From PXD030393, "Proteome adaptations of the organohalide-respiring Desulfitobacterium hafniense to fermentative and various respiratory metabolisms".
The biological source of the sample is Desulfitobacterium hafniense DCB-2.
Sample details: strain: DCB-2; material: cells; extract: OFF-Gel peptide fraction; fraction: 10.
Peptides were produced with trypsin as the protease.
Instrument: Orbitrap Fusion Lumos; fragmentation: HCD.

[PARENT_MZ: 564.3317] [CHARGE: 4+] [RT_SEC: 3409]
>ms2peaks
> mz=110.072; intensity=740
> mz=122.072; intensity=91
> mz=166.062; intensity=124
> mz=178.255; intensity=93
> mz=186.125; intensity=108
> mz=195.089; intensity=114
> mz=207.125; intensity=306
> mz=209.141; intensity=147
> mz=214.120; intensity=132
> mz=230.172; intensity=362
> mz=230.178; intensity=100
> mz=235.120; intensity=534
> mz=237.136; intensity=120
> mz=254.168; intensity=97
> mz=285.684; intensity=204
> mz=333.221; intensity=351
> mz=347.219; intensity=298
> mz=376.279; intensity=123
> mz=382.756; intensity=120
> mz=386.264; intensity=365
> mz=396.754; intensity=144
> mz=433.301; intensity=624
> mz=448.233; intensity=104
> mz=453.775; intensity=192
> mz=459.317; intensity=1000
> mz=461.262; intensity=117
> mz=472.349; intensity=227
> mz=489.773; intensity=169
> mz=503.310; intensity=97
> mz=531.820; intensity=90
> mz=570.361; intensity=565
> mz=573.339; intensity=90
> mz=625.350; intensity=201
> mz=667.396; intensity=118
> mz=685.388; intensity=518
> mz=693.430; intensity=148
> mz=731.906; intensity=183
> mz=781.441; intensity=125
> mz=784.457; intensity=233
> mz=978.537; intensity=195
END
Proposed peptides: {"TK[TMT6plex]PHVNVGTIGHVDHGK[TMT6plex]": "near certain, 99%"}
Theoretical neutral mass: 2253.2748 Da; Mass error: +10.2 ppm; Bond coverage: 13 of 16; Stretches of unproven order: T1-K2, P3-H4, T9-I10
Matched peaks:
110.072: imm(H)
186.125: VN-CO internal
195.089: GH internal
207.125: PH-CO internal
209.141: HV-CO internal
214.120: VN internal
230.172: intact tag
235.120: PH internal
237.136: HV internal
285.684: y3²⁺
347.219: b4²⁺
376.279: y1
396.754: b5²⁺
433.301: y2
448.233: PHVN internal
453.775: b6²⁺
459.317: b2
461.262: y6²⁺
489.773: y7²⁺
503.310: b7²⁺
531.820: b8²⁺
570.361: y3
573.339: b9-H2O²⁺
625.350: y10²⁺
667.396: b11²⁺
685.388: y4
693.430: b4
731.906: y12²⁺
781.441: y13²⁺
784.457: y5
978.537: y7